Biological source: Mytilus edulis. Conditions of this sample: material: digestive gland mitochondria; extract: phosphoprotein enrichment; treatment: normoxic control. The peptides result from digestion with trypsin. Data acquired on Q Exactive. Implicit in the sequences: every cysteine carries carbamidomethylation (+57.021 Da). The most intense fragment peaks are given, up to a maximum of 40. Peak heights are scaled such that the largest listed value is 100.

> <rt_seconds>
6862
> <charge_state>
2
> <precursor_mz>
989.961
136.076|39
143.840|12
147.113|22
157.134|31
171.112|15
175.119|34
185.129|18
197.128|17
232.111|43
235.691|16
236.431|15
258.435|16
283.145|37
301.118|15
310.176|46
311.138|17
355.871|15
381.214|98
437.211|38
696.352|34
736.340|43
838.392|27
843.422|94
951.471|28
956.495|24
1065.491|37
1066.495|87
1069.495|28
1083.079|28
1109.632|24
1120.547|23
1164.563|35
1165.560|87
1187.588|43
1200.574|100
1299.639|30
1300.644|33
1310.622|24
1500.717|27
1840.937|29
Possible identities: {"AISNM(ox)M(ox)VDEIFSEVAYK": "99%"}
Formula: C86H135N19O30S2; Monoisotopic mass: 1977.9064 Da; Backbone bonds with an ion: 9 of 16; Neutral mass: 1977.907 Da; Stretches of unproven order: A1-I2, S3-M6, D8-E9, S12-V14
What each peak is: 136.076 [imm(Y)]; 147.113 [y1]; 157.134 [a2]; 185.129 [b2]; 310.176 [y2]; 381.214 [y3]; 696.352 [y6]; 843.422 [y7]; 956.495 [y8]; 1200.574 [y10]; 1299.639 [y11]; 1300.644 [y11 13C]